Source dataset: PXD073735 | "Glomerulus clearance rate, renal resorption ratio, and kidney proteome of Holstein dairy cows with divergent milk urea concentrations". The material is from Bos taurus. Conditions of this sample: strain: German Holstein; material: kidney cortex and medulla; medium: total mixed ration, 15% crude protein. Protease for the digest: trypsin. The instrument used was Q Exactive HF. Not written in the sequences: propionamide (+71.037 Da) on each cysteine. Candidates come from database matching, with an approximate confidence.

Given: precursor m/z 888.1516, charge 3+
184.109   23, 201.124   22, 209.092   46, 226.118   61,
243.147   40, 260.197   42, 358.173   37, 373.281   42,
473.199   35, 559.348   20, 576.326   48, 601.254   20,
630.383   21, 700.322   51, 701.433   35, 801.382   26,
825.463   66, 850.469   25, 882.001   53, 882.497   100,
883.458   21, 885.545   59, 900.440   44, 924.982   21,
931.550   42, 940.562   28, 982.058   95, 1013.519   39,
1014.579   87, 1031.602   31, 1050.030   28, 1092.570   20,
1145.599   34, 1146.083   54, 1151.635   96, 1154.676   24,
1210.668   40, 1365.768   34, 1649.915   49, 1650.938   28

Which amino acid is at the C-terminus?
The residue is lysine (K).

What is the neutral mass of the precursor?
Computed: 2661.433 Da. Method: (m/z − 1.00728) × 3.

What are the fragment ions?
260.197,y2
373.281,y3
559.348,y5
630.383,y6
885.545,y9
1014.579,y10
1151.635,y11
576.326,y11(2+)
1365.768,y13
1649.915,y17
825.463,y17(2+)
882.001,y18(2+)
931.550,y19(2+)
982.058,y20(2+)
1031.602,y21(2+)
1210.668,y24(2+)
243.147,b2
358.173,b3
473.199,b4
601.254,b5
700.322,b6
801.382,b7
900.440,b8
1013.519,b9
924.982,b18(2+)
1145.599,b23(2+)
226.118,b2-NH3
201.124,internal VT
882.497,y18(2+) M+1

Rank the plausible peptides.
#1 NKDDQVTVIGAGVTLHEALAAADLLK, probability 0.99

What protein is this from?
Transketolase (TKT, Q6B855), residues 498 to 523.

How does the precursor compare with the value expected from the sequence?
theoretical_mz=888.1519; error=-0.3 ppm.

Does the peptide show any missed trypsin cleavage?
The sequence shows 1: after K2.